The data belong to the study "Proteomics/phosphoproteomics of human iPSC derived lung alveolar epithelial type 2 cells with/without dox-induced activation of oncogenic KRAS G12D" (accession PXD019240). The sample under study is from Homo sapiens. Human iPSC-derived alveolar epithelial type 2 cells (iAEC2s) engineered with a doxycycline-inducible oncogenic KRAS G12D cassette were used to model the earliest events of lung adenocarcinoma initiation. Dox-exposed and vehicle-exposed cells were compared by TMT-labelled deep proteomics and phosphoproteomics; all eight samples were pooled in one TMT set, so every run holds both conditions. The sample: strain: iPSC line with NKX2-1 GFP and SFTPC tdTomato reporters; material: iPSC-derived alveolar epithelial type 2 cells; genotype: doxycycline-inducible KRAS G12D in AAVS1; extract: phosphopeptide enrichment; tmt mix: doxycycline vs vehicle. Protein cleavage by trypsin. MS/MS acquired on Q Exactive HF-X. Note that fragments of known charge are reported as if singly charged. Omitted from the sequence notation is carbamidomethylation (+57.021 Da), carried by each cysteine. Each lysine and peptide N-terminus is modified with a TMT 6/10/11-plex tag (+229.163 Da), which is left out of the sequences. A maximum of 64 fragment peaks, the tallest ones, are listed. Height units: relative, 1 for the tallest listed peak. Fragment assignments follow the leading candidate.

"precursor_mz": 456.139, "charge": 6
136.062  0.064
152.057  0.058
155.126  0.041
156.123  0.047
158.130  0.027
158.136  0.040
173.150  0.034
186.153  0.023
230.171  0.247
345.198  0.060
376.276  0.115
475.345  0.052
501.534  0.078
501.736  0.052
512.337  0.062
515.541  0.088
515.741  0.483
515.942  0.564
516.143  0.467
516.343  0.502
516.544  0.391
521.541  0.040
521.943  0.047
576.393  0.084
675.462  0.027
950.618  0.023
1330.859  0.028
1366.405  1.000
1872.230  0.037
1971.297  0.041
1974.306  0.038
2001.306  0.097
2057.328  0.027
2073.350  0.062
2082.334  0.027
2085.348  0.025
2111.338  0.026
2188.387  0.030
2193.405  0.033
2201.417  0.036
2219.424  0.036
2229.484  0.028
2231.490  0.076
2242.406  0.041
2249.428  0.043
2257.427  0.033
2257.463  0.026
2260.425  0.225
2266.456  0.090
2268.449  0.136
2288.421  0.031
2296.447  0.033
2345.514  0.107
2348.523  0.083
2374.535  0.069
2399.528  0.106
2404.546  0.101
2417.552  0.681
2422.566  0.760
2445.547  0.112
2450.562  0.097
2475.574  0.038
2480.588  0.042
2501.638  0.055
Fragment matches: -
Suggested sequence: unassigned
Precursor neutral mass: 2730.790 Da